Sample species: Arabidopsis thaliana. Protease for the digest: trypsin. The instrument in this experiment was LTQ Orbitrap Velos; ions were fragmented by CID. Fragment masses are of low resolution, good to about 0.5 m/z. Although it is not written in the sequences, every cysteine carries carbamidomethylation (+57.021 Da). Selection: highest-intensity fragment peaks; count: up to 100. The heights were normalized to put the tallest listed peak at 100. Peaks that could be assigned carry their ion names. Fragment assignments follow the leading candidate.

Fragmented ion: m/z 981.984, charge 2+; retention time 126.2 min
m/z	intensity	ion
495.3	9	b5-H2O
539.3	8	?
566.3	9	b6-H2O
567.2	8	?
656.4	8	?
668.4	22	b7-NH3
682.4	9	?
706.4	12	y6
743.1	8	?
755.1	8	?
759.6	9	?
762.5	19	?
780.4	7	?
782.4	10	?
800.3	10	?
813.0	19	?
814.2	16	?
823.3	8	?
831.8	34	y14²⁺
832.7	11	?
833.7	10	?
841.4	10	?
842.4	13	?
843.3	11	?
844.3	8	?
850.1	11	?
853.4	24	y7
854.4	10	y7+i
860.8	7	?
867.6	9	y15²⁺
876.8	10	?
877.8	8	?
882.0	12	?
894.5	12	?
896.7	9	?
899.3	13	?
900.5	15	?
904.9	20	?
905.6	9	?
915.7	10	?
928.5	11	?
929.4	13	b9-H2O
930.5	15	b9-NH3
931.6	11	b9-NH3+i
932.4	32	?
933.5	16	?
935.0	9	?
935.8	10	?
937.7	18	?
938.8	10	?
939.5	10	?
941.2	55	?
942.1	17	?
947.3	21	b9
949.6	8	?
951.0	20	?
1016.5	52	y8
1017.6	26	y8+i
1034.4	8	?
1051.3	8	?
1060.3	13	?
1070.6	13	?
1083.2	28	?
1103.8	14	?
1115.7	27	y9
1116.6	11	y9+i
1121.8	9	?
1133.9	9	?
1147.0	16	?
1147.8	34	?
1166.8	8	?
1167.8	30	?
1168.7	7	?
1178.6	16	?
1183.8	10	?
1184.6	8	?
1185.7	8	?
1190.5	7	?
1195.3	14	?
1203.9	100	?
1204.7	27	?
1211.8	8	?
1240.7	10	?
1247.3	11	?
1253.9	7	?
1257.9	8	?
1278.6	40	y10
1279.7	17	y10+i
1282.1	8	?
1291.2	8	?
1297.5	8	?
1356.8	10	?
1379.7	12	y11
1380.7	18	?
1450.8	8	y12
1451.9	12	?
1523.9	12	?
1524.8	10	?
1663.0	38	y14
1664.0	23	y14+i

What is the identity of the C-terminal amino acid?
Lysine, i.e. K.

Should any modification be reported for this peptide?
Yes, this peptide has oxidation on M12.

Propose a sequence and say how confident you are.
1. QTAPDATYVYFM(+15.99)DLLAK [secure]

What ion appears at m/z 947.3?
What appears at m/z 947.3 is b9, namely the first 9 residues (QTAPDATYV), charge 1+.

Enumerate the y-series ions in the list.
y6, y7, y8, y9, y10, y11, y12, y14 and y15.